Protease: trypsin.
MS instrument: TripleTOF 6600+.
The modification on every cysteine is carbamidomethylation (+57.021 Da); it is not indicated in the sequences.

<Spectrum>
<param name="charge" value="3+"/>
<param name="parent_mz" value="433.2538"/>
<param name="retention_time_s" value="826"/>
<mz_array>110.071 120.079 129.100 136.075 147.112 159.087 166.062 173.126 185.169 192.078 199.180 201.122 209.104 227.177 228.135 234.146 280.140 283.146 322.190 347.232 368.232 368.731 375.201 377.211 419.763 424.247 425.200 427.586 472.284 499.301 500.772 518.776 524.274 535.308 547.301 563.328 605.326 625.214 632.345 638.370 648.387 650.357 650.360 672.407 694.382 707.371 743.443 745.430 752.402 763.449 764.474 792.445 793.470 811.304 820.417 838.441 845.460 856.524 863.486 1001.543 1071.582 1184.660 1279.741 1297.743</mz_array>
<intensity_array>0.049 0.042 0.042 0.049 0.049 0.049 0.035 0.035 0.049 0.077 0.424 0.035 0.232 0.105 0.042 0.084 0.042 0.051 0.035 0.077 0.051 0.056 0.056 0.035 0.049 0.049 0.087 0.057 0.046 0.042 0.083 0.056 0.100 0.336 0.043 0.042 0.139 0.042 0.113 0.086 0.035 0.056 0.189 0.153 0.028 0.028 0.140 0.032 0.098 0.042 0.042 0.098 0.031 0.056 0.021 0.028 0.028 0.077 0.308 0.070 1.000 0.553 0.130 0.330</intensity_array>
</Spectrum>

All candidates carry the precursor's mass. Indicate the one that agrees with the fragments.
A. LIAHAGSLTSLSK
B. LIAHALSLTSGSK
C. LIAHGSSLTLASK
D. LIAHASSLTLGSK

A; LIAHAGSLTSLSK.

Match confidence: very high, 99%
Fragment matches: {"y11": 1071.582, "y12": 1184.660, "a2": 199.180, "y5": 535.308, "parent": 1297.743, "y9": 863.486, "int. AH": 209.104, "b7": 650.360, "b7-H2O": 632.345, "b2": 227.177, "y8": 792.445, "y2": 234.146, "y10^2+": 500.772, "y3": 347.232, "parent-NH3^3+": 427.586, "imm. H": 110.071, "y1": 147.112, "int. AHA": 280.140, "b6": 563.328, "b8": 763.449, "int. SL": 201.122, "int. IAH": 322.190, "y6": 648.387, "b8-H2O": 745.430, "y9-H2O": 845.460}